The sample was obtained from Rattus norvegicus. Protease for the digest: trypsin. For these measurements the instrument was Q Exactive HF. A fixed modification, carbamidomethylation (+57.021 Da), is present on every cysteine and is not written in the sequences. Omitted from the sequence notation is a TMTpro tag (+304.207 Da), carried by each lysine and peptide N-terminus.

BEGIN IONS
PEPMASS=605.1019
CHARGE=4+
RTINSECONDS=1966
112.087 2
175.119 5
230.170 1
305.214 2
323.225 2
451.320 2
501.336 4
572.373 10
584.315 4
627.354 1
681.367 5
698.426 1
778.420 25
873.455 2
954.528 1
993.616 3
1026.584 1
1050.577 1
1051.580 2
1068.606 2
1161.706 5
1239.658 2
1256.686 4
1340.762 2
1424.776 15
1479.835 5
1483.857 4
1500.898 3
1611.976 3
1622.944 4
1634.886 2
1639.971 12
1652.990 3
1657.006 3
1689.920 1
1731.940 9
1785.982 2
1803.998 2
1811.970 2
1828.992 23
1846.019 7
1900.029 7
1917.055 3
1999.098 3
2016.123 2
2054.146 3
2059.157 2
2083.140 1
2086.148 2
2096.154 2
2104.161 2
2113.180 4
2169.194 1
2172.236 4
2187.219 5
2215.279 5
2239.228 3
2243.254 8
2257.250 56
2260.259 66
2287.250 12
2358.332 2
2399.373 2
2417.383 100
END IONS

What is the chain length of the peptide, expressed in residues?
Peptide length = 21 residues.

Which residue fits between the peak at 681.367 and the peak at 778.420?
The residue mass of proline (P) is 97.053, which matches the gap of 97.053.

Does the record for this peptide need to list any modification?
No.

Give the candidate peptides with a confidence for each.
  PVAPPARPAPPQRPPPPSGAR (almost certain, 99%)

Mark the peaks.
- 112.09: R-NH3 immonium
- 175.12: y1
- 305.21: whole tag
- 501.34: b2
- 572.37: b3
- 584.32: y6
- 681.37: y7
- 778.42: y8
- 993.62: b7
- 1161.71: b9
- 1239.66: y12-NH3
- 1256.69: y12
- 1424.78: y14
- 1483.86: b12
- 1611.98: a13
- 1622.94: b13-NH3
- 1634.89: y16-NH3
- 1639.97: b13
- 1731.94: y17-NH3
- 1828.99: y18-NH3
- 1846.02: y18
- 1900.03: y19-NH3
- 1917.06: y19
- 1999.10: y20-NH3
- 2016.12: y20
- 2172.24: b19
- 2215.28: a20
- 2243.25: b20
- 2417.38: p

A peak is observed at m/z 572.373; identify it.
m/z 572.373, ion b3, the first 3 residues (PVA), charge 1+.